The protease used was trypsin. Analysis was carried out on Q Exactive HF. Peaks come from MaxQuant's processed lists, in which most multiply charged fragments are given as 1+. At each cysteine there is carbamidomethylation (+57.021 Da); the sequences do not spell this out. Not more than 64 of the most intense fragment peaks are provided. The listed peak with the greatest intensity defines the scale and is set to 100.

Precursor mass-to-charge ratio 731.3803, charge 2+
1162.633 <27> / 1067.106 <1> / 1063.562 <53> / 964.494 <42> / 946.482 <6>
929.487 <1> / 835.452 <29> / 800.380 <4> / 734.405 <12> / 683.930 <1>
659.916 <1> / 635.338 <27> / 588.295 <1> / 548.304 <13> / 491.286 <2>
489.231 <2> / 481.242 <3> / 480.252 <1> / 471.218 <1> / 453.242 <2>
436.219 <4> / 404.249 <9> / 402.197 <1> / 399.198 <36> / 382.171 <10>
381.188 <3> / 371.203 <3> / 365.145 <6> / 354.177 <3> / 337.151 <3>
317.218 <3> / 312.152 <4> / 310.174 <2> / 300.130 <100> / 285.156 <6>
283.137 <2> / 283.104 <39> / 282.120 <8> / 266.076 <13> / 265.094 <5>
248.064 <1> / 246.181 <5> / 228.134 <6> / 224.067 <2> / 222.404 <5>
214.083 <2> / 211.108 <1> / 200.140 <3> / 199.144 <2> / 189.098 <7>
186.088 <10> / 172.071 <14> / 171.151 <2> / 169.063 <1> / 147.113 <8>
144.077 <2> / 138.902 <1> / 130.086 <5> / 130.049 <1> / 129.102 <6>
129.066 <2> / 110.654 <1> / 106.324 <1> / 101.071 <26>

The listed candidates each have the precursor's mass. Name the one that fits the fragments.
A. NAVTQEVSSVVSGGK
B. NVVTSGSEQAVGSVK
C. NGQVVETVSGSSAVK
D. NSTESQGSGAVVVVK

Choice C (NGQVVETVSGSSAVK). Count the b and y ions that match: 3 for A, 3 for B, 15 for C and 2 for D.

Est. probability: 0.99
Peak identities: y(1) at 147.113, y(2) at 246.181, y(3) at 317.218, y(4) at 404.249, y(5) at 491.286, y(6) at 548.304, y(7) at 635.338, y(8) at 734.405, y(9) at 835.452, y(10) at 964.494, y(11) at 1063.562, y(12) at 1162.633, b(2) at 172.071, b(3) at 300.130, b(4) at 399.198, y(1)-H2O at 129.102, y(1)-NH3 at 130.086, y(10)-H2O at 946.482, b(3)-H2O at 282.120, b(3)-NH3 at 283.104, b(4)-H2O at 381.188, b(4)-NH3 at 382.171, b(5)-H2O at 480.252, b(5)-NH3 at 481.242, a(2) at 144.077, a(4) at 371.203, int GQ at 186.088, int VV at 199.144, int QV-CO at 200.140, int QV at 228.134, int GQV at 285.156, imm. Q at 101.071